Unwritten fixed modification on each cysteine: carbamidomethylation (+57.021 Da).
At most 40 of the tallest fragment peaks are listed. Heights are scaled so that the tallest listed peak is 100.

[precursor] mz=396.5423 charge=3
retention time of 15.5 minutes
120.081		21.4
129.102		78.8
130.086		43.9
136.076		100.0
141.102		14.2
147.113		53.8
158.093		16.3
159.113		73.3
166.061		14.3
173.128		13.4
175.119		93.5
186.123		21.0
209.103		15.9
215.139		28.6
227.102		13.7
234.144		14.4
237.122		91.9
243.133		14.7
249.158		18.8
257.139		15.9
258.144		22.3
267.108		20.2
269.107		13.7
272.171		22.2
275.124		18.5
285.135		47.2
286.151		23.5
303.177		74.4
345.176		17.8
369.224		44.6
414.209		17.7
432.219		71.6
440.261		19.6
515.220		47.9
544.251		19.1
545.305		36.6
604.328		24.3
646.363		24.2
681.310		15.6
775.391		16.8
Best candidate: KFHETLEQR [99%]
Calculated mass: 1186.6095 Da
Error: -3.7 ppm
Bond coverage: 5 of 8
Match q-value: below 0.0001
Taxon: Mus musculus
Measured neutral mass: 1186.605 Da
Order taken from the database: K1-H3, E4-T5
Annotated peaks: y1 (175.12); y2 (303.18); y3 (432.22); y4 (545.31); y2-NH3 (286.15); immonium F (120.08); y3-H2O (414.21); y6 (775.39); y1-NH3 (158.09)

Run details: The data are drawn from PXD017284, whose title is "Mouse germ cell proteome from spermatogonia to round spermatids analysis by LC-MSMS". The sample material stems from Mus musculus. The sample: material: male germ cells; time: round spermatids; fraction: fraction 1. Digestion protease: trypsin. Instrument and fragmentation method: Q Exactive HF, HCD.